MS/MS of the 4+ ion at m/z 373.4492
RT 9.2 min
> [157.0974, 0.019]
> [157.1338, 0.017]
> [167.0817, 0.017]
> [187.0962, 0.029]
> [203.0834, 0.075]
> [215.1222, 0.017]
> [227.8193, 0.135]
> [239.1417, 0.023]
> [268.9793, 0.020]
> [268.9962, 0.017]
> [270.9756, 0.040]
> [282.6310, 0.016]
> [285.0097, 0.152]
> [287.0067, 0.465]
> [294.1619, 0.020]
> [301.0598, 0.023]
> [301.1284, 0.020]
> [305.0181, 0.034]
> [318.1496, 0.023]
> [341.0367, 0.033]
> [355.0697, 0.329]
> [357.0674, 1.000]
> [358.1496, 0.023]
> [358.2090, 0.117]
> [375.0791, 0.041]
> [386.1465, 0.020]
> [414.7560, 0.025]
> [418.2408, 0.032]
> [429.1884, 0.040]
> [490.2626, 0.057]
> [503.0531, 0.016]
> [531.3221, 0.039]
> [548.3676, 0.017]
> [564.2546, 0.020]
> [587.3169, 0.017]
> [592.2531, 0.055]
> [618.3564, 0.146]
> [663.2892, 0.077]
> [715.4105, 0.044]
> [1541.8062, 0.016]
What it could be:
#1 AYHGYAIPSIDRK (confidence 50%)
#2 AYHGYAIPSLDRK (confidence 50%)
Fragment matches, taking the likeliest candidate:
418.2408: y3
531.3221: y4
618.3564: y5
715.4105: y6
358.2090: y6++
239.1417: y6+++
429.1884: b4
592.2531: b5
663.2892: b6
564.2546: a5

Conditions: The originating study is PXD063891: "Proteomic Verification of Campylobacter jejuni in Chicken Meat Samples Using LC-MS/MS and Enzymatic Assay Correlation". Sample conditions: material: bacterial colonies isolated from retail chicken meat; medium: selective agar, microaerobic, 37 °C; extract: whole-cell lysate, in-gel trypsin digest. The protease here was trypsin. Run on Orbitrap Exploris 240.